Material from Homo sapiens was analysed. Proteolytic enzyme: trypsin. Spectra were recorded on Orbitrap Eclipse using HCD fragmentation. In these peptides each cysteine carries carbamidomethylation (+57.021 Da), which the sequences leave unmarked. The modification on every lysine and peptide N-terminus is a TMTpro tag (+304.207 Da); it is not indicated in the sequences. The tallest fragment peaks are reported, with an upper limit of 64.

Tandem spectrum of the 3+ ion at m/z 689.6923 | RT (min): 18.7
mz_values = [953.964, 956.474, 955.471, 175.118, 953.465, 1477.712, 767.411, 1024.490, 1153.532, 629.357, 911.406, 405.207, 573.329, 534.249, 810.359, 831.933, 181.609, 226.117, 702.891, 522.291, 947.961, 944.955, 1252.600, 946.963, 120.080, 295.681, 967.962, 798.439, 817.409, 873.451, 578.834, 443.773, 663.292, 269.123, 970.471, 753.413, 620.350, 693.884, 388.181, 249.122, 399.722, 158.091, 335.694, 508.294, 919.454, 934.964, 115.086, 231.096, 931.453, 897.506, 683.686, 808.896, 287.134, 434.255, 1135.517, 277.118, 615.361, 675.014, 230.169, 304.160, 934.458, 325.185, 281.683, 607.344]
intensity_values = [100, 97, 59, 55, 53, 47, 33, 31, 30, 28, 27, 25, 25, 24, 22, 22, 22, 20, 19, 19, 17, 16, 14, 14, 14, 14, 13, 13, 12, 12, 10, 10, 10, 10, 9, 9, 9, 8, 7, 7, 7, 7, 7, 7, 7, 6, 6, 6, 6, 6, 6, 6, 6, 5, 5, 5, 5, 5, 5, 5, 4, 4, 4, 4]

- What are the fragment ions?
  {"120.080": "F immonium", "158.091": "y_1-NH3", "175.118": "y_1", "226.117": "int(PQ)", "231.096": "int(ET)", "249.122": "int(TF)", "277.118": "int(FE)", "287.134": "y_2-NH3", "295.681": "b_2++", "304.160": "y_2", "325.185": "int(PQV)", "335.694": "b_3-NH3++", "388.181": "y_3-NH3", "399.722": "b_4-NH3++", "405.207": "y_3", "434.255": "b_1", "522.291": "b_6++", "534.249": "y_4", "573.329": "b_2-NH3", "578.834": "b_7++", "620.350": "b_8-H2O++", "629.357": "b_8++", "663.292": "y_5", "683.686": "parent-H2O+++", "693.884": "b_9-H2O++", "702.891": "b_9++", "767.411": "b_10++", "798.439": "b_4-NH3", "808.896": "y_13-NH3++", "810.359": "y_6", "817.409": "y_13++", "831.933": "b_11++", "873.451": "b_12-H2O++", "897.506": "b_5-NH3", "911.406": "y_7", "1024.490": "y_8", "1135.517": "y_9-H2O", "1153.532": "y_9", "1252.600": "y_10", "1477.712": "y_12"}

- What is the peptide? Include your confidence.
  ERPQVELTFEETER
Confidence in the match: high

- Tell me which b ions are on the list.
  b1, b2, b6, b7, b8, b9, b10 and b11.